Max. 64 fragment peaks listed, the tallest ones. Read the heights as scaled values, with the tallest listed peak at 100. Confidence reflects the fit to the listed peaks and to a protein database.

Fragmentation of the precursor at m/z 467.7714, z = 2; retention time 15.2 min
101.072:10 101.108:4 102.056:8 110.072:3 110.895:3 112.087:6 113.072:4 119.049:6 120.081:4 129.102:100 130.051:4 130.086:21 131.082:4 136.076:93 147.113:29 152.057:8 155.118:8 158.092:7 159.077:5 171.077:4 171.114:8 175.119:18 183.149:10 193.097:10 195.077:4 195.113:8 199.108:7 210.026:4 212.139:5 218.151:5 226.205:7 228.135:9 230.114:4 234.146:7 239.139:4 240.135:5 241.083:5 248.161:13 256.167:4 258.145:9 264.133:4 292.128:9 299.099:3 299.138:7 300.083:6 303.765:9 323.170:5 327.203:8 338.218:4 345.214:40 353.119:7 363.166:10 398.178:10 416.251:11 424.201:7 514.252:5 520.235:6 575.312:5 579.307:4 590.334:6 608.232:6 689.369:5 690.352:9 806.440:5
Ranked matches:
  KVQYAPTK	99%
Mods: none
Formula: C43H71N11O12
Calculated monoisotopic mass: 933.5284 Da
Explained intensity: 56%
Backbone bonds with an ion: 6 of 7
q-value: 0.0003
Source protein: Phosrestin-2 (Arr1, P15372)
Protein positions: 169-176
Protein's organism: Drosophila melanogaster
Stretches of unproven order: V2-Q3
Fragment matches: {"Q immonium": 101.072, "a1": 101.108, "y1-H2O": 129.102, "y1-NH3": 130.086, "Y immonium": 136.076, "y1": 147.113, "y2": 248.161, "y3-H2O": 327.203, "b3-H2O": 338.218, "y3": 345.214, "int(QYA)": 363.166, "y4": 416.251, "y5": 579.307, "b5": 590.334, "y6-H2O": 689.369, "y6-NH3": 690.352, "y7": 806.440}

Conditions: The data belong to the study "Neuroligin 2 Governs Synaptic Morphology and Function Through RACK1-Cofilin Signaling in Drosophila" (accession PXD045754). The sample was prepared from Drosophila melanogaster. Experimental condition: extract: affinity pull-down. enzyme=trypsin. Mass spectrometer: Q Exactive. Fragmentation method: HCD.